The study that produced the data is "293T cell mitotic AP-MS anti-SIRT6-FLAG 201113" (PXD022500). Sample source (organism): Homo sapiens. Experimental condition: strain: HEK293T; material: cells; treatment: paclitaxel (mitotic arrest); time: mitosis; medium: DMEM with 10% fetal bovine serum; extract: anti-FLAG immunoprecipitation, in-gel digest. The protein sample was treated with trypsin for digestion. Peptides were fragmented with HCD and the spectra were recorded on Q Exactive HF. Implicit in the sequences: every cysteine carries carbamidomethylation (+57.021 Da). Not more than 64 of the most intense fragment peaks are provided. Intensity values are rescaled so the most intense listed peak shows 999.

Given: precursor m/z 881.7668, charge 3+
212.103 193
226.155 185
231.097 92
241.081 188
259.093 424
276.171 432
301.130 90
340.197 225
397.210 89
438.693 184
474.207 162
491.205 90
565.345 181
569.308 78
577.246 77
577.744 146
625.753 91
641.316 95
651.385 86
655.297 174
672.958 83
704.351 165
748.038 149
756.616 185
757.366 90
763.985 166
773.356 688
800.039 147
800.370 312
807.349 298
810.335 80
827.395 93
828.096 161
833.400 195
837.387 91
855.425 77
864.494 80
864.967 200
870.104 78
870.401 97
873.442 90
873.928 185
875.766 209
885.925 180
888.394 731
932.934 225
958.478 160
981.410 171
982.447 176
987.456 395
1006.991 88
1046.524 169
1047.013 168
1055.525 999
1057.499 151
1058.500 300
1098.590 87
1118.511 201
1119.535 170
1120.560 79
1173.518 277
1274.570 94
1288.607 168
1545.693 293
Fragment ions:
ion	m/z
y18²⁺	1055.525
y13²⁺	773.356
b2	259.093
y13	1545.693
int KPN	340.197
p-H2O³⁺	875.766
y9	1118.511
b2-H2O	241.081
int PNKPK	565.345
y15²⁺	885.925
y18-H2O²⁺	1046.524
y11	1288.607
y18-NH3²⁺	1047.013
y8	958.478
b18-H2O²⁺	1057.499
y7-NH3	827.395
a2	231.097
y14²⁺	837.387
b7	873.442
y17²⁺	1006.991
b9	1098.590
y5	569.308
b7-H2O	855.425
Proposed peptide: EEFKPNKPKPCGLCNQFGHEVK 90%
PTMs: only the fixed ones; Elemental formula: C116H179N33O34S2; Monoisotopic mass: 2642.2734 Da; Error: +2.0 ppm; Bond coverage: 10 of 21; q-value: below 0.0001; From protein: 5'-3' exoribonuclease 2 (XRN2, Q9H0D6); Protein positions: 253-274; Precursor neutral mass: 2642.279 Da